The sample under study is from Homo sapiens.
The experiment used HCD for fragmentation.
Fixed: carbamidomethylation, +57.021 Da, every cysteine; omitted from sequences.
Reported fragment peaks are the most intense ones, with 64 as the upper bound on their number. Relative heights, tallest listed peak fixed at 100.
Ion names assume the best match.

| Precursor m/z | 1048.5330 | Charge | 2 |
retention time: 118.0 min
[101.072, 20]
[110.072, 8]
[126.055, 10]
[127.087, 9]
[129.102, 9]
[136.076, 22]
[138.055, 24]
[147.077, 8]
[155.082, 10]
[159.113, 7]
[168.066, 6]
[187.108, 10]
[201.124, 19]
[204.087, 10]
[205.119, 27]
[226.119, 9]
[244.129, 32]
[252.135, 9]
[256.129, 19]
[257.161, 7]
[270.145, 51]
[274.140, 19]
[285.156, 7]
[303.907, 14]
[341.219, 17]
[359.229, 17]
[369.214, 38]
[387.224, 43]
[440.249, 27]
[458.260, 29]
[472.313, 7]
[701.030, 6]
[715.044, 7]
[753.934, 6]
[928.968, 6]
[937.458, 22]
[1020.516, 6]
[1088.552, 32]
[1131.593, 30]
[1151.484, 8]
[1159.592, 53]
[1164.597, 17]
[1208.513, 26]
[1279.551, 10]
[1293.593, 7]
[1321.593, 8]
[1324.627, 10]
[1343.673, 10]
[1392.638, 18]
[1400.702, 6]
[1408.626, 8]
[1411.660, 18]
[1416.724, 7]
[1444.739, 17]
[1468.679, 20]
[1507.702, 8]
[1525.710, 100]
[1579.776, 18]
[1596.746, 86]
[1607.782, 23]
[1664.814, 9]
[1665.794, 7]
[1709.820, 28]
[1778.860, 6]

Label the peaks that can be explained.
y2+ +SV (205.119); y10+ (937.458); y12+ +RA (1164.597); y13+ +C (1324.627); y14+ +S (1411.660); y15+ +G (1468.679); y16+ +G (1525.710); y17+ +A (1596.746); y18+ +L (1709.820); b2+ +IS (201.124); b4+ +SV (387.224); b11+ (1088.552); b12+ +A (1159.592); b14+ +PS (1343.673); b15+ +T (1444.739); b16+ +Y (1607.782); b17+ +G (1664.814); b19+ +GG (1778.860); y2-H2O+ (187.108); y16-H2O+ (1507.702); b3-H2O+ (270.145); b4-H2O+ (369.214); a4+ (359.229); a12+ (1131.593); a15+ (1416.724); int(APS) (256.129); int(SSV) (274.140); int(GGGL) (285.156); int(VLAG) (341.219); Imm-Y (136.076)

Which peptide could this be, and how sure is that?
ISSVLAGGSCRAPSTYGGGLSV
Match probability: 0.99

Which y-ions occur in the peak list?
y2, y10, y12, y13, y14, y15, y16, y17 and y18.